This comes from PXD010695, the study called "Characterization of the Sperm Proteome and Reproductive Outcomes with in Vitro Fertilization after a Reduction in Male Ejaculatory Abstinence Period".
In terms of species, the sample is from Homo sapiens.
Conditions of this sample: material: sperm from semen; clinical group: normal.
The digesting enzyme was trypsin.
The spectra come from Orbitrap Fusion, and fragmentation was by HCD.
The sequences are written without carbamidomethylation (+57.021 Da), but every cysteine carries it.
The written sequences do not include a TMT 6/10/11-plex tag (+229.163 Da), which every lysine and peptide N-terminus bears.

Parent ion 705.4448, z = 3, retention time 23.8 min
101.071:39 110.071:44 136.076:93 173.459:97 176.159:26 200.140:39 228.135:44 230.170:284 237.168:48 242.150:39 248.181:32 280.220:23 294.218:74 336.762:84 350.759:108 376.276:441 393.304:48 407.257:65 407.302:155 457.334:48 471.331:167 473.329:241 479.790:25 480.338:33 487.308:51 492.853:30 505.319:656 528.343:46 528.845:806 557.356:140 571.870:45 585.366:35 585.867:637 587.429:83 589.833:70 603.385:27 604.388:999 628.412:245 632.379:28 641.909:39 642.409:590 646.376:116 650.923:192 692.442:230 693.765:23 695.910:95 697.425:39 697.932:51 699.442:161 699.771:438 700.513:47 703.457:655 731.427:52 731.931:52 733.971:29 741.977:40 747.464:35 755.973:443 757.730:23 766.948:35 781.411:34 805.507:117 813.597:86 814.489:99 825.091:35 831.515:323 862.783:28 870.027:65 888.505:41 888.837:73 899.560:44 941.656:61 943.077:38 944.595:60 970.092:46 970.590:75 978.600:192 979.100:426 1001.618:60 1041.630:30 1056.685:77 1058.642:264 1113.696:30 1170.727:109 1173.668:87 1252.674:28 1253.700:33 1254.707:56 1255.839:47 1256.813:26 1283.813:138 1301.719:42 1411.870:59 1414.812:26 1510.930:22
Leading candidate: KILQDGGLQVVEK
Match confidence: 99%
Modifications: only the fixed ones
Calculated mass: 2113.3079 Da
Precursor error: +2.2 ppm
Cleavages seen: 12 of 12
Measured neutral mass: 2113.313 Da
Stretches of unproven order: none
Fragment assignments: 101.071 Q immonium | 200.140 int QV-28 | 228.135 int QV | 230.170 cleaved tag | 242.150 int LQ | 294.218 b1^2+ | 350.759 b2^2+ | 376.276 y1 | 407.257 y5-18^2+ | 407.302 b3^2+ | 471.331 b4^2+ | 487.308 y2-18 | 505.319 y2 | 528.845 b5^2+ | 557.356 b6^2+ | 585.867 b7^2+ | 587.429 b1 | 604.388 y3 | 642.409 b8^2+ | 699.442 p-18^3+ | 699.771 p-17^3+ | 700.513 b2 | 703.457 y4 | 747.464 b10-17^2+ | 755.973 b10^2+ | 805.507 b11^2+ | 813.597 b3 | 814.489 y5-17 | 831.515 y5 | 870.027 b12^2+ | 941.656 b4 | 944.595 y6 | 1001.618 y7 | 1056.685 b5 | 1058.642 y8 | 1113.696 b6 | 1170.727 b7 | 1173.668 y9 | 1283.813 b8 | 1301.719 y10 | 1411.870 b9 | 1414.812 y11 | 1510.930 b10